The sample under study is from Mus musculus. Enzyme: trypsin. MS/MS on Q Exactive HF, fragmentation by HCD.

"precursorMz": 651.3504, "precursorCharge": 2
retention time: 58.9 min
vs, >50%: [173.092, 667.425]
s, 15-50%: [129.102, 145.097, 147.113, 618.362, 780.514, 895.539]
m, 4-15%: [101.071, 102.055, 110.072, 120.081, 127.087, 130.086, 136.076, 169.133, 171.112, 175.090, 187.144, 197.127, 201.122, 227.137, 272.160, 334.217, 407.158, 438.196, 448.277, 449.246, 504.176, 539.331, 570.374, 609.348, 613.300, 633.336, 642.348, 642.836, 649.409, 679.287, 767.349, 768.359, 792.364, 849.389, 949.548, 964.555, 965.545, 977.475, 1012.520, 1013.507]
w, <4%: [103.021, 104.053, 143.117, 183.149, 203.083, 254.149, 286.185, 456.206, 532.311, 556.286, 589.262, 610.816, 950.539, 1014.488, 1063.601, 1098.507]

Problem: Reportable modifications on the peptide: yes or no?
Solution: Yes, it carries dioxidation on C4.

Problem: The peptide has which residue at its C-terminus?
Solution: K = lysine.

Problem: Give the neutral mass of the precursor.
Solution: 1300.686 Da, found by subtracting 1.00728 from the m/z and multiplying the difference by 2.

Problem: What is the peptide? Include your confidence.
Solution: {"TAVC[Dioxidation]DIPPRGLK": 0.90}

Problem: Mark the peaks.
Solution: 129.10 [y1-H2O], 130.09 [y1-NH3], 143.12 [AV-CO internal], 145.10 [a2], 147.11 [y1], 171.11 [AV internal], 173.09 [b2], 254.15 [b3-H2O], 272.16 [b3], 334.22 [y6++], 407.16 [b4], 448.28 [y8++], 504.18 [b5-H2O], 570.37 [y5], 642.35 [prec-H2O++], 642.84 [prec-NH3++], 667.43 [y6], 780.51 [y7], 895.54 [y8], 1012.52 [y9-H2O], 1013.51 [y9-NH3]

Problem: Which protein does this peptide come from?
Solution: Tubulin beta-4A chain (Tubb4a, Q9D6F9), residues 351 to 362 (not unique: other genes encoding it, 4).

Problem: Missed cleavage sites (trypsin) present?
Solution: 1 left uncut: after R9.